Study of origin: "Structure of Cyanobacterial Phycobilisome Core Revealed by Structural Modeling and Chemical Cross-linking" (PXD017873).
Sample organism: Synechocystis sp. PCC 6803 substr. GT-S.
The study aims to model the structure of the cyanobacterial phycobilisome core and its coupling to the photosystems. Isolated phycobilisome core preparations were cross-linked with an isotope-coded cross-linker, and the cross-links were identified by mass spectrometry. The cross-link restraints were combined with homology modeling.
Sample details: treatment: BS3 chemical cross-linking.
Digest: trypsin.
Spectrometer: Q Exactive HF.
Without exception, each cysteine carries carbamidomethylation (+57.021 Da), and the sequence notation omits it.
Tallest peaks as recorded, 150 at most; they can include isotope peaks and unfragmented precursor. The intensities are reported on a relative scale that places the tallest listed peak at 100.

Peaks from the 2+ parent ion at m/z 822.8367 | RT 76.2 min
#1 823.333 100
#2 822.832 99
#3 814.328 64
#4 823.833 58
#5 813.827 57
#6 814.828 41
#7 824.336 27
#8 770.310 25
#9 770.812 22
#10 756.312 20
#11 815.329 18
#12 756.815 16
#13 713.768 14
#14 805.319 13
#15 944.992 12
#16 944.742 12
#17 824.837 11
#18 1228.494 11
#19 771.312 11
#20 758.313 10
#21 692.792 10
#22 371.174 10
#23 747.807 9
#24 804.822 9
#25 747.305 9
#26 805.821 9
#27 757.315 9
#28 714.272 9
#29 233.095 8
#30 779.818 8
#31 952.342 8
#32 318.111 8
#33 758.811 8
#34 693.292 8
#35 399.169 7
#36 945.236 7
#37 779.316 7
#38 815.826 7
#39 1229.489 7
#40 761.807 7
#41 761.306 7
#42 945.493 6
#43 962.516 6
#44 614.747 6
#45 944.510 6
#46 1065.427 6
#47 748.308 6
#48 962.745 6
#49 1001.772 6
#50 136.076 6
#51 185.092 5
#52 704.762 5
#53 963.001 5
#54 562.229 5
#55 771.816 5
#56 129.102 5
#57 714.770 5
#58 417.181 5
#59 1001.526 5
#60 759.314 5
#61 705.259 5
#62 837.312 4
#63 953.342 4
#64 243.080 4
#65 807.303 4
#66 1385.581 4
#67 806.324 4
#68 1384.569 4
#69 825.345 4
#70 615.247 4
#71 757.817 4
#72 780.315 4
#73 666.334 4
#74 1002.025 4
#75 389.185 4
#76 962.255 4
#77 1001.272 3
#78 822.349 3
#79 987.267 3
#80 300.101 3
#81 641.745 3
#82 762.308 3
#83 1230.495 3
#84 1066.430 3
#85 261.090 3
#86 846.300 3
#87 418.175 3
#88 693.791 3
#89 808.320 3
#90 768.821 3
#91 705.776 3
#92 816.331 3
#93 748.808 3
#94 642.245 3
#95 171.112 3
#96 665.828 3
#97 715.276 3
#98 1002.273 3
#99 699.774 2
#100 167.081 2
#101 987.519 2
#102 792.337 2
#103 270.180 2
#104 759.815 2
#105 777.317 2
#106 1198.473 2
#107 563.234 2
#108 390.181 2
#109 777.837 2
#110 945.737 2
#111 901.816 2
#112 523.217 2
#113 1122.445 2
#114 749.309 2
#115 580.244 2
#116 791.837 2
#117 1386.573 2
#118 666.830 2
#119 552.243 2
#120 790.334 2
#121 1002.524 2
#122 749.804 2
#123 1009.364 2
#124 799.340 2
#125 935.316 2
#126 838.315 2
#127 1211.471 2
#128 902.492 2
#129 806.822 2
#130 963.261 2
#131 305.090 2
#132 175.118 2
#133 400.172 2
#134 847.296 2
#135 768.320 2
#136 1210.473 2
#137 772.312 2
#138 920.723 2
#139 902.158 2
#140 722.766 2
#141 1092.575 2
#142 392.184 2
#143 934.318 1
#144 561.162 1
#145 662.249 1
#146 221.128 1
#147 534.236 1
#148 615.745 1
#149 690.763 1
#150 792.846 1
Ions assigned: 523.217 is y5, 952.342 is y8 +D[Cation:K]YI, 1065.427 is y9 +L, 1228.494 is y10 +Y, 1384.569 is y12 +GV, 261.090 is b2 +EM, 318.111 is b3 +G, 417.181 is b4 +V, 580.244 is b5 +Y, 846.300 is b7 +LD[Cation:K], 1009.364 is b8 +Y, 1122.445 is b9 +I, 934.318 is y8-18, 1210.473 is y10-18, 243.080 is b2-18, 300.101 is b3-18, 399.169 is b4-18, 562.229 is b5-18, 233.095 is a2, 389.185 is a4, 552.243 is a5, 813.827 is precursor-18(2+), 814.328 is precursor-17(2+), 822.832 is precursor(2+), 305.090 is int CSG, 418.175 is int ICSG, 136.076 is Imm-Y, 400.172 is b4-18+i, 563.234 is b5-18+i, 814.828 is precursor-17(2+)+i, 815.329 is precursor-17(2+)+2i, 815.826 is precursor-17(2+)+3i, 823.333 is precursor(2+)+i, 823.833 is precursor(2+)+2i, 824.336 is precursor(2+)+3i, 847.296 is b7+i, 953.342 is y8+i, 1066.430 is y9+i, 1211.471 is y10-18+i, 1229.489 is y10+i, 1230.495 is y10+2i, 1385.581 is y12+i, 1386.573 is y12+2i
Hits: {"EMGVYLDYICSGLS with a potassium ion in place of a proton (+37.956 Da) (unlocalised)": 0.90}
Organism: Synechocystis sp.